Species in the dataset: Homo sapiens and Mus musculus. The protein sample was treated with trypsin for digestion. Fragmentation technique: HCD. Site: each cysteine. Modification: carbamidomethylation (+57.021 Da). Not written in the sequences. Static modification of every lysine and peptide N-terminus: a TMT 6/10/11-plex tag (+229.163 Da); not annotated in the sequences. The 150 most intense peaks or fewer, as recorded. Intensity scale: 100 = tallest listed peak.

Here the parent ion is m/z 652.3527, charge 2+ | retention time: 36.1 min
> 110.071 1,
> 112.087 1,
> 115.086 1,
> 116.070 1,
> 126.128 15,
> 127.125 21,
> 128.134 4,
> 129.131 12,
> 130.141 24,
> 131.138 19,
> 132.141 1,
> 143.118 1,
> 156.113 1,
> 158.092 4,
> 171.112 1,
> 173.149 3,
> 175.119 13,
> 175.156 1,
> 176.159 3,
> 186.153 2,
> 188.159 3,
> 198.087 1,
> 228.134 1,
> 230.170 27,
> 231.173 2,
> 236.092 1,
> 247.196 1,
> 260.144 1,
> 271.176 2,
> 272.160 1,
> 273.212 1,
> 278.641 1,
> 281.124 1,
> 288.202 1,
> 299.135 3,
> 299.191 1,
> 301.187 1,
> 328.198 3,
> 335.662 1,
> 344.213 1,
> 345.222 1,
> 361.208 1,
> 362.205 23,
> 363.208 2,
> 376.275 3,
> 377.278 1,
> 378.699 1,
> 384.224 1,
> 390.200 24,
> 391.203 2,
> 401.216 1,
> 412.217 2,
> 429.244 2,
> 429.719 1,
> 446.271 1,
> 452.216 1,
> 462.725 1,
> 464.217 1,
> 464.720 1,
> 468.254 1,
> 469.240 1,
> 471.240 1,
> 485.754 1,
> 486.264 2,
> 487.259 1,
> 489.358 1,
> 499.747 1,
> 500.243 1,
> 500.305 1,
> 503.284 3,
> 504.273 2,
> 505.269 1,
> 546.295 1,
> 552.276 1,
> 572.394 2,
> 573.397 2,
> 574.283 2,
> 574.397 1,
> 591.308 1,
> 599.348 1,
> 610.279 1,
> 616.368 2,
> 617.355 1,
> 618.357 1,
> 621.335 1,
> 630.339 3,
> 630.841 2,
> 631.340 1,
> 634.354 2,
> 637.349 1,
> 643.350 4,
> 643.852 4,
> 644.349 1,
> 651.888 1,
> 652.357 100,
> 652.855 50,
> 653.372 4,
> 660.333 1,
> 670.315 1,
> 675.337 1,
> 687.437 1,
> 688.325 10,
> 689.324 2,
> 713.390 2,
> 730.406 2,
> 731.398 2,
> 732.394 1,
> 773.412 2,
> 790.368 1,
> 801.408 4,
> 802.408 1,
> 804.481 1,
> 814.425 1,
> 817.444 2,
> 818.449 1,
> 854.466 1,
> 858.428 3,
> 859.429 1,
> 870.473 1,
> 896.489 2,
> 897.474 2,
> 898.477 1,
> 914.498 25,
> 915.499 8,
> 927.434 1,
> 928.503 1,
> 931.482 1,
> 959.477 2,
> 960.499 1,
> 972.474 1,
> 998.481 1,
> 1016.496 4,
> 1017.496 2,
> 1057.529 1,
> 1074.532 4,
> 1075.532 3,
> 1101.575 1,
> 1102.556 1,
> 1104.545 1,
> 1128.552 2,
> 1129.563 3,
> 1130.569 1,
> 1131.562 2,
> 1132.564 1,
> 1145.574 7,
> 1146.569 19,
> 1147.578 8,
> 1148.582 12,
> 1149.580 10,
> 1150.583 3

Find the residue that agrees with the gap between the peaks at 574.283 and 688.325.
The gap comes to 114.042. The residue that fits is asparagine (N), residue mass 114.043.

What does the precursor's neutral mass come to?
First m/z − 1.00728, then × 2: 1302.691 Da.

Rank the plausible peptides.
CPSNLGTGLR, 0.99

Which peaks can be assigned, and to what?
- tag ion, 230.170
- y9, 914.498
- tag reporter, 130.141
- b1, 390.200
- a1, 362.205
- tag reporter, 127.125
- tag reporter, 131.138
- tag reporter, 126.128
- y1, 175.119
- tag reporter, 129.131
- b4, 688.325
- y9 iso1, 915.499
- tag reporter, 128.134
- b8, 1016.496
- b5, 801.408
- precursor-H2O^2 iso1, 643.852
- y1-NH3, 158.092
- precursor-H2O^2, 643.350
- b6, 858.428
- y5, 503.284
- y3-NH3, 328.198
- int. PSN, 299.135
- y9-NH3, 897.474
- y8, 817.444
- y6, 616.368
- y2-NH3, 271.176
- b1 iso1, 391.203
- b4 iso1, 689.324
- tag ion iso1, 231.173
- y5-NH3, 486.264
- a1 iso1, 363.208
- b7, 959.477
- b3, 574.283
- a5, 773.412
- y7, 730.406
- int. PSNL, 412.217
- y9-H2O, 896.489
- b8 iso1, 1017.496
- y4-NH3, 429.244
- y7-NH3, 713.390
- a4, 660.333
- precursor-H2O^2 iso2, 644.349
- y3, 345.222
- int. LG-CO, 143.118
- int. PSN-H2O, 281.124
- y4, 446.271
- int. LG, 171.112
- b5 iso1, 802.408
- a7, 931.482
- a3, 546.295
- tag reporter iso1, 132.141
- b6 iso1, 859.429
- y9-NH3 iso1, 898.477
- b8-H2O, 998.481
- b2-H2O, 469.240
- y2, 288.202
- y6-NH3, 599.348
- Imm-R-NH3, 112.087
- y8 iso1, 818.449
- b4-H2O, 670.315
- b2, 487.259
- int. LGT, 272.160
- int. NL, 228.134

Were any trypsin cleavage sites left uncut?
No missed cleavages.

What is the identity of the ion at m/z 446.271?
It is y4 at m/z 446.271: the last 4 residues (TGLR), charge 1+.

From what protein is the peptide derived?
Creatine kinase S-type, mitochondrial (CKMT2, P17540, Homo sapiens), residues 317 to 326; the same sequence is also encoded elsewhere (other genes: 7).

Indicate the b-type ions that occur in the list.
b1, b2, b3, b4, b5, b6, b7 and b8.